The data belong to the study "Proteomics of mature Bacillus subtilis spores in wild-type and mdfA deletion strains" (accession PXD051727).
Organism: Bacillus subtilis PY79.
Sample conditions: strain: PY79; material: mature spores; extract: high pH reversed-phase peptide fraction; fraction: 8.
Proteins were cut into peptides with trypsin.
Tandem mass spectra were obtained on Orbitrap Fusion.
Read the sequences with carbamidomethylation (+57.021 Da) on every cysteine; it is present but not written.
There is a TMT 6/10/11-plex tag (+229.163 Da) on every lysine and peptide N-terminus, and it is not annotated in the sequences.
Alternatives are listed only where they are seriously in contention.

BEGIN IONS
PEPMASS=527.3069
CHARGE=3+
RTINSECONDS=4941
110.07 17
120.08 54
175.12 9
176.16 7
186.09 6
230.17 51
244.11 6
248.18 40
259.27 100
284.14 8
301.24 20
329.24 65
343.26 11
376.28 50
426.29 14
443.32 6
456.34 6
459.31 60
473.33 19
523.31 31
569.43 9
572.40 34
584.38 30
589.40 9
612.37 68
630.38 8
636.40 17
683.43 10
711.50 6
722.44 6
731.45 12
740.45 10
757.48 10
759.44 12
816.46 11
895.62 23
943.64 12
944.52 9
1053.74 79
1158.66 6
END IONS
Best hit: VPWFGQLM[Oxidation]K [high, 99%]
Modifications: oxidation on M8
Chemical formula: C70[13C]8H120N14[15N]2O16S
Calculated mass: 1578.8998 Da
Error: -0.6 ppm
Backbone bonds with an ion: 8 of 8
Species: Bacillus subtilis
Assigned peaks: 120.08 is imm(F), 230.17 is tag ion, 301.24 is a1, 329.24 is b1, 376.28 is y1, 426.29 is b2, 459.31 is y2-CH4SO, 523.31 is y2, 572.40 is y3-CH4SO, 584.38 is a3, 612.37 is b3, 636.40 is y3, 731.45 is a4, 757.48 is y5-CH4SO, 759.44 is b4, 816.46 is b5, 944.52 is b6